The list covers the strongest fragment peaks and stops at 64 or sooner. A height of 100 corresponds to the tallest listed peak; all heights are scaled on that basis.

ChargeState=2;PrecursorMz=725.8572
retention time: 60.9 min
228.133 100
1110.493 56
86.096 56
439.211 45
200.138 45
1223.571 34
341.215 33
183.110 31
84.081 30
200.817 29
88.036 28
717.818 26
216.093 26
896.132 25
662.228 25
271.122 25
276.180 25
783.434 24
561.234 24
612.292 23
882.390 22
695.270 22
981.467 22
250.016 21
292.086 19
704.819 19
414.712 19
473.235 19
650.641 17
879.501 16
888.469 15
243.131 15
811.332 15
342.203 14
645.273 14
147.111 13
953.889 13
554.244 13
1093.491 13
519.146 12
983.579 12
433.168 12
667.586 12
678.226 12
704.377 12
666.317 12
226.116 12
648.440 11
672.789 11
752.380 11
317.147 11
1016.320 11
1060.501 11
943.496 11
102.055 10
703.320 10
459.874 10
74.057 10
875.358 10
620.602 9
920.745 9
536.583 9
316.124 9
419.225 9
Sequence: NLIEVAEQDYEK [99%]
Modified residues: none; Formula: C63H99N15O24; Theoretical neutral mass: 1449.6987 Da; Precursor mass error: +0.8 ppm; Explained intensity: 42%; Cleavages seen: 8 of 11; Measured neutral mass: 1449.700 Da; Order taken from the database: N1-L2, E7-Q8, Y10-E11
Annotation:
228.133 100 = b2
1110.493 56 = y9
86.096 56 = L/I immonium
439.211 45 = y3
200.138 45 = a2
1223.571 34 = y10
341.215 33 = b3
183.110 31 = n/a
84.081 30 = K-NH3 immonium
200.817 29 = n/a
88.036 28 = n/a
717.818 26 = n/a
216.093 26 = n/a
896.132 25 = n/a
662.228 25 = n/a
271.122 25 = n/a
276.180 25 = n/a
783.434 24 = n/a
561.234 24 = n/a
612.292 23 = y10++
882.390 22 = y7
695.270 22 = n/a
981.467 22 = y8
250.016 21 = n/a
292.086 19 = n/a
704.819 19 = n/a
414.712 19 = n/a
473.235 19 = n/a
650.641 17 = n/a
879.501 16 = n/a
888.469 15 = n/a
243.131 15 = n/a
811.332 15 = y6
342.203 14 = int IEV
645.273 14 = n/a
147.111 13 = y1
953.889 13 = n/a
554.244 13 = y4
1093.491 13 = n/a
519.146 12 = n/a
983.579 12 = n/a
433.168 12 = n/a
667.586 12 = n/a
678.226 12 = n/a
704.377 12 = n/a
666.317 12 = n/a
226.116 12 = n/a
648.440 11 = n/a
672.789 11 = n/a
752.380 11 = b7-NH3
317.147 11 = n/a
1016.320 11 = n/a
1060.501 11 = n/a
943.496 11 = n/a
102.055 10 = E immonium
703.320 10 = n/a
459.874 10 = n/a
74.057 10 = n/a
875.358 10 = n/a
620.602 9 = n/a
920.745 9 = n/a
536.583 9 = n/a
316.124 9 = n/a
419.225 9 = n/a

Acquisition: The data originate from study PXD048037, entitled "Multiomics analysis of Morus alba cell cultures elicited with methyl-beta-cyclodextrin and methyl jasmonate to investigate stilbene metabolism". The biological material was derived from Morus alba. Experimental condition: material: suspension culture cells; extract: total protein, phenol extraction, tryptic digest. Proteins were proteolysed with trypsin. Instrument used: 6550 iFunnel Q-TOF LC/MS. Fragmentation used: CID.